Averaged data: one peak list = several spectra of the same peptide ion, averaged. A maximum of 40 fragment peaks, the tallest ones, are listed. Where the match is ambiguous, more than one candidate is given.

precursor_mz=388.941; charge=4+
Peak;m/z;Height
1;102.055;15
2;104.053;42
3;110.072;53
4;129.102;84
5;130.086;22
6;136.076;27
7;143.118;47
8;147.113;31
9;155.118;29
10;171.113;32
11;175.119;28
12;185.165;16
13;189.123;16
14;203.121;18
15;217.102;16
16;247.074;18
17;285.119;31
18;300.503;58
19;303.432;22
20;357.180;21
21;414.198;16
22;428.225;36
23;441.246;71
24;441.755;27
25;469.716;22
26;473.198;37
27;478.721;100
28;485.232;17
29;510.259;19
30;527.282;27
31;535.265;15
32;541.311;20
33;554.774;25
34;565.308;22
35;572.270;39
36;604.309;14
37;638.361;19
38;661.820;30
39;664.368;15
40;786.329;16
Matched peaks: y2 +HE 285.119, y4 +ST 473.198, y5 +V 572.270, y10++ 554.774, y11++ +V 604.309, y12++ +D 661.820, y13+++ +M 485.232, a2 203.121, Imm-E 102.055, Imm-M 104.053, Imm-H 110.072
Suggested sequence: VMDVHDGKVVSTHE
Posterior probability: 99%
Calculated monoisotopic mass: 1551.7351 Da
Explained intensity: 26%
Bonds covered: 7 of 13
Order not shown by the fragments: H5-V9, S11-T12, H13-E14

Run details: The analysed material came from Escherichia coli. Precursor fragmentation: HCD.